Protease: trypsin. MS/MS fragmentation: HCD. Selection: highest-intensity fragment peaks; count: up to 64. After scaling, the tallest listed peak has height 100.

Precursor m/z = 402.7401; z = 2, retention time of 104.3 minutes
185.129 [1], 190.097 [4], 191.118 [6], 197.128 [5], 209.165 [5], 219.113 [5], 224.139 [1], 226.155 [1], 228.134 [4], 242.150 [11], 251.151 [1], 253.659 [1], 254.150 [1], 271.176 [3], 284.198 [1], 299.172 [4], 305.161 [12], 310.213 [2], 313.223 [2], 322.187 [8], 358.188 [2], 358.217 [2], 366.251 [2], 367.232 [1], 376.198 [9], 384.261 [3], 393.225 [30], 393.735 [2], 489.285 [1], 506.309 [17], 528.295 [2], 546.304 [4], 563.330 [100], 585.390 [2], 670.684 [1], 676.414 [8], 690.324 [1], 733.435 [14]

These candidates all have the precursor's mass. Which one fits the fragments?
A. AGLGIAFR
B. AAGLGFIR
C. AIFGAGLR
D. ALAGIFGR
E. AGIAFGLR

A fits best.

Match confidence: 0.99
Assignments: {"internal IA": 185.13, "internal AF-CO": 191.12, "internal AF": 219.11, "b3-H2O+": 224.14, "internal GLG": 228.13, "b3+": 242.15, "y4++": 253.66, "a4+": 271.18, "internal LGI": 284.20, "b4+": 299.17, "y2-NH3+": 305.16, "y2+": 322.19, "y3-NH3+": 376.20, "y3+": 393.23, "precursor-H2O++": 393.74, "y4-NH3+": 489.29, "y4+": 506.31, "y5-NH3+": 546.30, "y5+": 563.33, "y6+": 676.41, "y7+": 733.44}